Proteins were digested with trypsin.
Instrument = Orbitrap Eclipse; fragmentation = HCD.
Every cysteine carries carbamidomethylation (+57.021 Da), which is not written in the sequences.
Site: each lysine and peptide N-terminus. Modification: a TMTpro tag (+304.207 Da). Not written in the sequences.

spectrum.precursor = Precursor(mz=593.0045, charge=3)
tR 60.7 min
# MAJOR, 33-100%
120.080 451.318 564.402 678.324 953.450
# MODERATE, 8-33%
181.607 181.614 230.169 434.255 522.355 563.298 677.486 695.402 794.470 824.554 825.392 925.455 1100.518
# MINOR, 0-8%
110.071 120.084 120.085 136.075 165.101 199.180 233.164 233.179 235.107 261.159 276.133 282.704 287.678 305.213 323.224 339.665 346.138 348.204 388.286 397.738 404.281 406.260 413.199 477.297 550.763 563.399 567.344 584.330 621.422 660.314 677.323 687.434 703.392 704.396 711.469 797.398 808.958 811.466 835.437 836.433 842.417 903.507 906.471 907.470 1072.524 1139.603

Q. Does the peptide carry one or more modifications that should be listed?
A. No modification to report.

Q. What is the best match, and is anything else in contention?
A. EEDFQFILK (confidence 0.99)

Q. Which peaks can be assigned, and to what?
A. 678.324 (b3), 120.080 (Imm-F), 451.318 (y1), 564.402 (y2), 953.450 (b5), 825.392 (b4), 677.486 (y3), 1100.518 (b6), 434.255 (b1), 824.554 (y4), 563.298 (b2), 925.455 (a5), 305.213 (tag ion), 276.133 (internal-FQ), 233.164 (internal-FI-CO), 797.398 (a4), 660.314 (b3-H2O), 1072.524 (a6), 282.704 (y2^2+), 406.260 (a1), 261.159 (internal-FI)

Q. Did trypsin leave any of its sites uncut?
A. Zero missed sites.